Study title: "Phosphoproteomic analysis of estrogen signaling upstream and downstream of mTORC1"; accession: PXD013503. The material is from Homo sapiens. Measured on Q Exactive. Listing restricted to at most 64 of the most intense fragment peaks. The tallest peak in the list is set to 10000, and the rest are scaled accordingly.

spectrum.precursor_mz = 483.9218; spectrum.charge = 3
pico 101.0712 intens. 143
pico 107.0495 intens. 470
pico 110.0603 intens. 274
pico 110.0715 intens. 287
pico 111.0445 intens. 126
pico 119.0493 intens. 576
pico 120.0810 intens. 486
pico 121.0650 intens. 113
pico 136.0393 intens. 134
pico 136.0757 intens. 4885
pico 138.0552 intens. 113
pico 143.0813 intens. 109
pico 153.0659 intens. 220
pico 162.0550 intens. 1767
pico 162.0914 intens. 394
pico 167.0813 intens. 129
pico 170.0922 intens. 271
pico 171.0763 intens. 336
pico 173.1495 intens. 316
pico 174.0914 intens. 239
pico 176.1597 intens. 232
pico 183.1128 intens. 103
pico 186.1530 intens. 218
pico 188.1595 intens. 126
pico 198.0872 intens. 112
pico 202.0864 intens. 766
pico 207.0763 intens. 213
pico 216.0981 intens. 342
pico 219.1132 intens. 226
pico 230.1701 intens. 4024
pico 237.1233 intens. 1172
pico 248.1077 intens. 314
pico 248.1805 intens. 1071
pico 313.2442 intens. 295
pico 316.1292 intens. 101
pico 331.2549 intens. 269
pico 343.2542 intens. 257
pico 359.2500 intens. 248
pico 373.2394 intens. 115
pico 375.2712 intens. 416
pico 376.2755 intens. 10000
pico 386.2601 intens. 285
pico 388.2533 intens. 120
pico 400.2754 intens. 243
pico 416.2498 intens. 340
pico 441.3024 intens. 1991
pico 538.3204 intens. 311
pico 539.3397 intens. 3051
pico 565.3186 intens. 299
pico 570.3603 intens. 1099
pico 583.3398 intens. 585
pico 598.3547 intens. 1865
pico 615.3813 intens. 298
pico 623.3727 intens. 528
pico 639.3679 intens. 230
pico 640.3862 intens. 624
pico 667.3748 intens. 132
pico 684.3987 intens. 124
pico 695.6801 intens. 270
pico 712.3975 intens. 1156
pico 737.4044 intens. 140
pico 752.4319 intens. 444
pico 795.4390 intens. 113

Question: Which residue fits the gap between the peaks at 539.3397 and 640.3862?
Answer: The residue mass of threonine (T) is 101.0477, which matches the gap of 101.0465.

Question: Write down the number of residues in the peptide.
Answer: Peptide length = 7 residues.

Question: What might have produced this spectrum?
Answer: [TMT6plex]-WS[Phospho]LNTYK[TMT6plex] 99%

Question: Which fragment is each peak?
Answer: y1 +K[TMT6plex] = 376.2755, y2 +Y = 539.3397, y3 +T = 640.3862, b1 +[TMT6plex]-W = 416.2498, y1-NH3 = 359.2500, y3-NH3 = 623.3727, y4-NH3 = 737.4044, b3-H3PO4 = 598.3547, b4-H3PO4 = 712.3975, a1 = 388.2533, internal-NT-H2O = 198.0872, internal-NT = 216.0981, imm. Y = 136.0757, intact tag = 230.1701

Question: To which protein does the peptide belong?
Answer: Arfaptin-1 (ARFIP1, P53367), residues 131 to 137.

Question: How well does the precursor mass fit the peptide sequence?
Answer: Theoretical m/z 483.9230; mass error -2.4 ppm.